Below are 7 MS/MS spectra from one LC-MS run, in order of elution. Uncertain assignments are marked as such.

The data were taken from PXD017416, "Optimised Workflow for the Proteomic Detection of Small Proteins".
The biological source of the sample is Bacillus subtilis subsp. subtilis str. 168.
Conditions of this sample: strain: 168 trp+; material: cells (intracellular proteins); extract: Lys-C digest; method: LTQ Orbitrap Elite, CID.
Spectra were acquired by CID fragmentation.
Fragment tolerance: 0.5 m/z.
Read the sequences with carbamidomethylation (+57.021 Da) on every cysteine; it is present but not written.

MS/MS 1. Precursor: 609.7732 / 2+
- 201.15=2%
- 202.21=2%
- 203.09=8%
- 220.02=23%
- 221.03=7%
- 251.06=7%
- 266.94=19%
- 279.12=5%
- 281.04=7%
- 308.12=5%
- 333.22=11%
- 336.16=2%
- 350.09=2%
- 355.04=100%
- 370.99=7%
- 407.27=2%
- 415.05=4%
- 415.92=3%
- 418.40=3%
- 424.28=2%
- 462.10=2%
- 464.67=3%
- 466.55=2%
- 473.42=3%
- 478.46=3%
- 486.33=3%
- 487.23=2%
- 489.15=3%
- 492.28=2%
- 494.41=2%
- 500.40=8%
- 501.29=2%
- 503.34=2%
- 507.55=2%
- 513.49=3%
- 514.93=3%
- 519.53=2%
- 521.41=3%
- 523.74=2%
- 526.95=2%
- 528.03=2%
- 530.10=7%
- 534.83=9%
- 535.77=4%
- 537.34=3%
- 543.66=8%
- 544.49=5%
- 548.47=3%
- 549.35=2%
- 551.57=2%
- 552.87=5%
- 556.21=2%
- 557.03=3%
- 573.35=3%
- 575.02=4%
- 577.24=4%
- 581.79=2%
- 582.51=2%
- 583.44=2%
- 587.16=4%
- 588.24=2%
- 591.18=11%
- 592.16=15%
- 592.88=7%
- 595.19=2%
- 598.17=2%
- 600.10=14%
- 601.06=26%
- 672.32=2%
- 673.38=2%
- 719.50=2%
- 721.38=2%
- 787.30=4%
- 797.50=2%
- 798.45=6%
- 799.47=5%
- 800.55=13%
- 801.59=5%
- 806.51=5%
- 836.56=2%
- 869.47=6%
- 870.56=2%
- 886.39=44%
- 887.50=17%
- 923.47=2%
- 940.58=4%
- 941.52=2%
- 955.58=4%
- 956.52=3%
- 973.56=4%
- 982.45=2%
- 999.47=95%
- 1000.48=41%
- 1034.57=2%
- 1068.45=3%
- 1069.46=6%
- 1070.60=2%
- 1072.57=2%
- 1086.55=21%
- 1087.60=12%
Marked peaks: 999.47 [b9], 886.39 [b8], 1000.48 [b9 isotope], 601.06 [p-H2O^2], 220.02 [y2], 1086.55 [b10], 887.50 [b8 isotope], 1087.60 [b10 isotope], 333.22 [y3], 534.83 [b10-H2O^2], 203.09 [y2-NH3], 251.06 [a2], 869.47 [y8], 798.45 [y7], 1069.46 [b10-NH3], 279.12 [b2], 787.30 [b7], 1068.45 [b10-H2O], 870.56 [y8 isotope], 350.09 [b3], 672.32 [b6], 923.47 [y9-NH3], 1070.60 [b10-NH3 isotope]
Match: YDAANHDVISN 0.99
Calculated mass: 1217.5313 Da

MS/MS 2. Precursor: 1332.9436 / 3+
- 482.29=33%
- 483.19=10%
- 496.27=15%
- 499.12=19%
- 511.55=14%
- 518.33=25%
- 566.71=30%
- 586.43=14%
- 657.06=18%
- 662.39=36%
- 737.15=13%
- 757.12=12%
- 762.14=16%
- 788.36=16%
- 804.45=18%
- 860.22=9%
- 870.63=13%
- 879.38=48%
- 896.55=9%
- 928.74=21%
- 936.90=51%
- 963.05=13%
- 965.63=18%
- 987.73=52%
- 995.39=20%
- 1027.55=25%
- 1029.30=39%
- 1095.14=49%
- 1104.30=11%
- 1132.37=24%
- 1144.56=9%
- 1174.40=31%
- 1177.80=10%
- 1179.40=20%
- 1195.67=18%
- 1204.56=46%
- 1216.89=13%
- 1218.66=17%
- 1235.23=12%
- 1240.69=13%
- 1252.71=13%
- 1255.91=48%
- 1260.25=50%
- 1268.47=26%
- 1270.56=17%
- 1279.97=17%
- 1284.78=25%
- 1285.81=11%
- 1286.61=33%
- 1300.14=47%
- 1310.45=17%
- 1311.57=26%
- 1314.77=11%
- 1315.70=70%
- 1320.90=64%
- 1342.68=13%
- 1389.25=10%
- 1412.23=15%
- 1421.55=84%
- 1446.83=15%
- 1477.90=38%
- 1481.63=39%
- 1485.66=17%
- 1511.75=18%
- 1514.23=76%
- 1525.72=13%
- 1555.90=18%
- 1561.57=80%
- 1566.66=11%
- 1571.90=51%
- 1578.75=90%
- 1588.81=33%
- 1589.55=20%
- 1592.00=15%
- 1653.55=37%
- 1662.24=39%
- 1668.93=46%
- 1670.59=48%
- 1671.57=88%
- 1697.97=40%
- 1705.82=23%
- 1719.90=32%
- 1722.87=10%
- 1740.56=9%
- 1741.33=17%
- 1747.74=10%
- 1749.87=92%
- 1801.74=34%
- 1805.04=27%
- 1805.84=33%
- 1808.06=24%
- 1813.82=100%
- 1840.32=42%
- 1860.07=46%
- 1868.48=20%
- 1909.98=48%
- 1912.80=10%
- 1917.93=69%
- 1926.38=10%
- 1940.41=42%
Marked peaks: 1813.82 [y33^2], 1749.87 [y32^2], 1421.55 [y25^2], 1514.23 [y27^2], 987.73 [y17^2], 936.90 [y16^2], 1670.59 [y30^2], 1204.56 [y21^2], 1174.40 [y10], 1805.04 [b33^2 or y33-H2O^2], 1027.55 [b10], 1284.78 [b24^2], 518.33 [y4], 1589.55 [b15], 499.12 [b4], 1195.67 [y21-H2O^2], 804.45 [y7], 1485.66 [y26^2], 1412.23 [b26^2], 586.43 [b5], 1740.56 [b32^2]
Match: QNQQSAGQQGQFGTEFASETDAQ[Deamidated]QVRQQNQSAEQNK 0.20; alternatively QNQQSAGQQGQFGTEFASETDAQQ[Deamidated]VRQQNQSAEQNK 0.20; alternatively QNQQSAGQQGQFGTEFASETDAQQVRQQN[Deamidated]QSAEQNK 0.20; alternatively QNQQSAGQQGQFGTEFASETDAQQVRQ[Deamidated]QNQSAEQNK 0.10; alternatively other 0.30

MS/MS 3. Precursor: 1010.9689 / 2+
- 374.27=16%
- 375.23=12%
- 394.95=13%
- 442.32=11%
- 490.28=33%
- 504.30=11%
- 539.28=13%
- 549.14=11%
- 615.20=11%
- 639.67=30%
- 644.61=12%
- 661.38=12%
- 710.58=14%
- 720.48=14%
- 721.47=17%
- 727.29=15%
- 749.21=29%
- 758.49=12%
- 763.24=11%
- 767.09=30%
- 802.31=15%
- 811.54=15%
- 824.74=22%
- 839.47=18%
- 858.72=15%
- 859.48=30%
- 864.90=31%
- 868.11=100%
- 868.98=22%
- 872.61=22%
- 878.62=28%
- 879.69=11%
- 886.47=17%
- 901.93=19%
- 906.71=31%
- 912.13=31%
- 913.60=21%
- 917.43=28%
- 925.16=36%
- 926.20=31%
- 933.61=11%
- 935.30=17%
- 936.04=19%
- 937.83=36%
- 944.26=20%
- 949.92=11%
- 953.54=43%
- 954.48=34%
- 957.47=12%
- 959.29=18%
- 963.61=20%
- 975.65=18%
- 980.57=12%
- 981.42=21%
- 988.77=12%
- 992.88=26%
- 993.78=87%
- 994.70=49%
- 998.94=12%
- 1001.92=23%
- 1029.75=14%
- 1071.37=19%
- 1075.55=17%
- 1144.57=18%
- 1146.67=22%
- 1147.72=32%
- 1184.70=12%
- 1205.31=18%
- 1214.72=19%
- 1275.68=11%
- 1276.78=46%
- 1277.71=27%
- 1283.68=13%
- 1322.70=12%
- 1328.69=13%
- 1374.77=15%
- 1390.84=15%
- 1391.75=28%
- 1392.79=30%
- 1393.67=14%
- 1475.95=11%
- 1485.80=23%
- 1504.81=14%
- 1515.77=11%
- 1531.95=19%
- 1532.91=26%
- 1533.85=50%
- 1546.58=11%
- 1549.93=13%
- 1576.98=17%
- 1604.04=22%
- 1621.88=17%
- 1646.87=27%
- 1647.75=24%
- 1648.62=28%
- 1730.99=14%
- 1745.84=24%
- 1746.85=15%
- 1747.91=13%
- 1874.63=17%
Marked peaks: 868.11 [y15^2], 1276.78 [y11], 490.28 [y4], 1147.72 [y10], 1392.79 [y12 isotope], 1391.75 [y12], 878.62 [y8], 1646.87 [b15], 1277.71 [y11 isotope], 1745.84 [b16], 1647.75 [b15 isotope], 1214.72 [b11], 1621.88 [y14], 811.54 [y14^2], 1374.77 [y12-NH3 or a13], 1746.85 [b16 isotope], 720.48 [y6], 1283.68 [b12-H2O], 879.69 [y8 isotope]
Match: NGDITEDELRASTEDVQ[Deamidated]K 0.90
Calculated mass: 2019.9233 Da

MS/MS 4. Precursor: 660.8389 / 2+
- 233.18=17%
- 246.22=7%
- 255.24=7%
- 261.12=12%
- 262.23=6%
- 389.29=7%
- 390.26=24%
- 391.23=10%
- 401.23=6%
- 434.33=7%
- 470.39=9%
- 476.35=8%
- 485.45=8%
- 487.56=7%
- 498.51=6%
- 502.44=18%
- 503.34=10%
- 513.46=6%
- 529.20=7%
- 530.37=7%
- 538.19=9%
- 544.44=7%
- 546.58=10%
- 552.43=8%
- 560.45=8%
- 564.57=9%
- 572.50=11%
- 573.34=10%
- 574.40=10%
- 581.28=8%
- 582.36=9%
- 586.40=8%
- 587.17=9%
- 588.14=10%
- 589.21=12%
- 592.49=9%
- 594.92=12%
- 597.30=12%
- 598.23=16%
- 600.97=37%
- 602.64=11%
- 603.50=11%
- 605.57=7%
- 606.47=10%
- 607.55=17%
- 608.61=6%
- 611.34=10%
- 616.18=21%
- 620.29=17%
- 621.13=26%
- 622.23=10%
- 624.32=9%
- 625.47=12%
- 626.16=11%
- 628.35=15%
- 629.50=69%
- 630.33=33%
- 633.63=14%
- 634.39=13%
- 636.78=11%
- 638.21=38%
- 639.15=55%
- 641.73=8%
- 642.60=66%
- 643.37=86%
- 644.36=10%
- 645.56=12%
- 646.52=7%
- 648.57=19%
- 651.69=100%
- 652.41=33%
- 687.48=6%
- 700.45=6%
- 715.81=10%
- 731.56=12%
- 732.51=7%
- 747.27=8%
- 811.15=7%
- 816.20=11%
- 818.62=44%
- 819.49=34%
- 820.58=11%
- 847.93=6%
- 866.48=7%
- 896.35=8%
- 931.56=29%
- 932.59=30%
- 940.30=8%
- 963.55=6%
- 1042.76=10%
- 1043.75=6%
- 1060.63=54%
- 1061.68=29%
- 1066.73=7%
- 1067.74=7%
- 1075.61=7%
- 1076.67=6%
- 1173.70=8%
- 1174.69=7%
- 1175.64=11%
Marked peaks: 651.69 [p-H2O^2], 1060.63 [y9], 818.62 [y7], 1061.68 [y9 isotope], 931.56 [y8], 390.26 [b3], 233.18 [a2], 261.12 [b2], 731.56 [y6], 470.39 [y4-NH3], 1173.70 [y10], 485.45 [b4-H2O], 732.51 [y6 isotope], 487.56 [y4], 246.22 [y2], 1075.61 [b9]
Match: M[Oxidation]IQ[Deamidated]LSEDQIVK 0.60; alternatively M[Oxidation]IQLSEDQ[Deamidated]IVK 0.35

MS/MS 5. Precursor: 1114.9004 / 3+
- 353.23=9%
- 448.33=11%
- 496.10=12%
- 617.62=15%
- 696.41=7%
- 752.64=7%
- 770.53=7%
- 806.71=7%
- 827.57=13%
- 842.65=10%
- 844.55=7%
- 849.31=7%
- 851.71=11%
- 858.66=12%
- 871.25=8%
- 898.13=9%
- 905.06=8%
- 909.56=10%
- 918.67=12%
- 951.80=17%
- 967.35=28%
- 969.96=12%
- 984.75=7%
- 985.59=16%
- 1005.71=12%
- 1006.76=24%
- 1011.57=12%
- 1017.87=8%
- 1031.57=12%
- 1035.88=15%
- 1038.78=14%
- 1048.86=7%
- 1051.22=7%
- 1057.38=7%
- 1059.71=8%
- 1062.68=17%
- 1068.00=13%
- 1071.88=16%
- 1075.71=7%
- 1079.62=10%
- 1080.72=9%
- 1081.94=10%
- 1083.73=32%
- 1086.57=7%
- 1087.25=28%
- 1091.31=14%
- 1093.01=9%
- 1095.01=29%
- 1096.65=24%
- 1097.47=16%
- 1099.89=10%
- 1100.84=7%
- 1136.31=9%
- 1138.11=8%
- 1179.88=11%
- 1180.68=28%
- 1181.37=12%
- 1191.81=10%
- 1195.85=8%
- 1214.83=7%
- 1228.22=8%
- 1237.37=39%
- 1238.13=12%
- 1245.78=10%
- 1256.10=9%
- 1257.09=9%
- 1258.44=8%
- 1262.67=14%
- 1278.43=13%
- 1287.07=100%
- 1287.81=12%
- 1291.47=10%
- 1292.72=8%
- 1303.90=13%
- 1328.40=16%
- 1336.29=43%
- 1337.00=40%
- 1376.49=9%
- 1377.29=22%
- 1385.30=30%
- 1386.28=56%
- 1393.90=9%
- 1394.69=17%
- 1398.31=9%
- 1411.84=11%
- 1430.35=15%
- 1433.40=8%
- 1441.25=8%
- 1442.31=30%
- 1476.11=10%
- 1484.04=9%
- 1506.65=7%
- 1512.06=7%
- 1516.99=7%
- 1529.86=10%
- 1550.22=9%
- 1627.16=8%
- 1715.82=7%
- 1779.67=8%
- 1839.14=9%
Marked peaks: 1287.07 [y25^2], 1336.29 [y26^2], 1237.37 [y24^2], 1442.31 [y28^2], 1006.76 [y20^2], 985.59 [b10], 617.62 [y5], 1411.84 [y13], 1179.88 [y23^2], 1393.90 [y13-H2O], 1093.01 [b22^2], 1136.31 [y22^2], 898.13 [y18^2], 1228.22 [y24-H2O^2], 1086.57 [y21^2], 770.53 [y7-NH3], 1214.83 [b25^2]
Match: AEGTTLVVVN[Deamidated]SVCGCAAGLARPAATQAVLQNDK 0.55; alternatively AEGTTLVVVNSVCGCAAGLARPAATQ[Deamidated]AVLQNDK 0.20; alternatively AEGTTLVVVNSVCGCAAGLARPAATQAVLQN[Deamidated]DK 0.05; alternatively AEGTTLVVVNSVCGCAAGLARPAATQAVLQ[Deamidated]NDK 0.05; alternatively other 0.15

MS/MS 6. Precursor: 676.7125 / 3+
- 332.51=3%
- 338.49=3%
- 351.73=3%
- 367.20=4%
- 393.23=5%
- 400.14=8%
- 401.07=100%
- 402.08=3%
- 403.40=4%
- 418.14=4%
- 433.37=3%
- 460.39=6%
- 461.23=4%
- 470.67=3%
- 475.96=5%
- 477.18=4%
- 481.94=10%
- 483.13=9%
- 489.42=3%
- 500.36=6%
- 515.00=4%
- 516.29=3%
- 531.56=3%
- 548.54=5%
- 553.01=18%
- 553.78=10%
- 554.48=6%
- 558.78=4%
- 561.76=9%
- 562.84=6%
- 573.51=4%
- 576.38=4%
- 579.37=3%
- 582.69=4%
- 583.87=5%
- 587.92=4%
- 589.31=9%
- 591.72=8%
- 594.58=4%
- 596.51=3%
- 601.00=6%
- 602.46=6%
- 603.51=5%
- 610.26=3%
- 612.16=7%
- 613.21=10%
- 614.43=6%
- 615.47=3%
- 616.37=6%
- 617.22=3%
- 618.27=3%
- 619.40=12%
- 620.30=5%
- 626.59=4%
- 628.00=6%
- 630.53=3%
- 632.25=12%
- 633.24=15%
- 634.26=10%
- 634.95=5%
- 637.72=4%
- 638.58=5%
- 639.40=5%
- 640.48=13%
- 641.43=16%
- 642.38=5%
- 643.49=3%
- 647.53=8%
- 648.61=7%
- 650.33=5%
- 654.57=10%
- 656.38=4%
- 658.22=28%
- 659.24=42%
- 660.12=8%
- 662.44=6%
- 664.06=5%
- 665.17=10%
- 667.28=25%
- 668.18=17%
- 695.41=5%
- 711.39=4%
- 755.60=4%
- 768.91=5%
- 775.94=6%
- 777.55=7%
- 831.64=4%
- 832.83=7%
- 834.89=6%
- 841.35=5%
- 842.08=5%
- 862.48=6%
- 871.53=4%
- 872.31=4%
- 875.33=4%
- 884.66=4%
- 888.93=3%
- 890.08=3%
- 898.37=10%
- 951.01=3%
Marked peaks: 659.24 [y6-NH3 or y13-NH3^2], 553.01 [b12-H2O^2], 898.37 [b18^2], 561.76 [b12^2], 589.31 [y5], 460.39 [y4], 695.41 [b7]
Match: TGQPVLVGTVAVETSELISK 0.98
Calculated mass: 2027.1150 Da

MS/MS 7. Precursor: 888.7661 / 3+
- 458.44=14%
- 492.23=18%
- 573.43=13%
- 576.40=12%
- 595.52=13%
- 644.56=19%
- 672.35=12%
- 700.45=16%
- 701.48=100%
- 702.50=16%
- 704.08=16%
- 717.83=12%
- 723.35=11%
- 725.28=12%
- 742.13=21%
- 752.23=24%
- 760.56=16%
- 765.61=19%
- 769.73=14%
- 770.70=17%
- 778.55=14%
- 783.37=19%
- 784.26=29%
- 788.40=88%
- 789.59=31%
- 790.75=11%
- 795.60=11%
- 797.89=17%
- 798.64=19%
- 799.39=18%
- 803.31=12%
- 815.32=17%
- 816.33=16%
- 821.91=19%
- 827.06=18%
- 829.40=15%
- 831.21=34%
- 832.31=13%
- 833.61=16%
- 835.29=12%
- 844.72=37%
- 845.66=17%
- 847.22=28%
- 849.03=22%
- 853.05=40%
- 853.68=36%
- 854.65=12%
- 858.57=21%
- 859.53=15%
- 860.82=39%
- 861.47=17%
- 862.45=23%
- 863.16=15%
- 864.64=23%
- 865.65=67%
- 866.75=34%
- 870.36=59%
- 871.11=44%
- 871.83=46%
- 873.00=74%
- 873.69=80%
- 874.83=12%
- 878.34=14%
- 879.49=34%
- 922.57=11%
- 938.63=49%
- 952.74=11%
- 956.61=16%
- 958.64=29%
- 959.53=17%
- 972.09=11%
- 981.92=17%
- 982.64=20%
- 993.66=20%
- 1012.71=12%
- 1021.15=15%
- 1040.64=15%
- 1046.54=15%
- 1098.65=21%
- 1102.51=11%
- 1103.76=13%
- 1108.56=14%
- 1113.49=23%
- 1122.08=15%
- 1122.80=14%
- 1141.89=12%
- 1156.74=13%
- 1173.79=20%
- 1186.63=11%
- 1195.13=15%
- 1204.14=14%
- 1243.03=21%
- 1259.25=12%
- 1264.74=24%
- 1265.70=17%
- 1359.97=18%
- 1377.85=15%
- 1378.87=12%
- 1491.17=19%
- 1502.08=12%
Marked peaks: 701.48 [y7], 788.40 [y8], 865.65 [b8], 938.63 [b19^2], 871.83 [y18^2], 844.72 [b17-H2O^2], 853.68 [b17^2], 866.75 [b8 isotope], 789.59 [y8 isotope], 958.64 [y10], 1264.74 [b13], 993.66 [b10], 1173.79 [y12], 492.23 [b5], 1265.70 [b13 isotope], 959.53 [y10 isotope], 702.50 [y7 isotope], 956.61 [y20^2], 700.45 [y14^2], 1021.15 [y21^2], 1377.85 [b14], 778.55 [y16^2], 458.44 [y4], 1108.56 [b11], 573.43 [y5], 1103.76 [b23^2], 1378.87 [b14 isotope], 1259.25 [b26^2], 803.31 [b16^2], 922.57 [b9]
Match: DAAYAMELGADGVLLNTAVSGADDPVK isolated at M+1 0.90
Calculated mass: 2662.2796 Da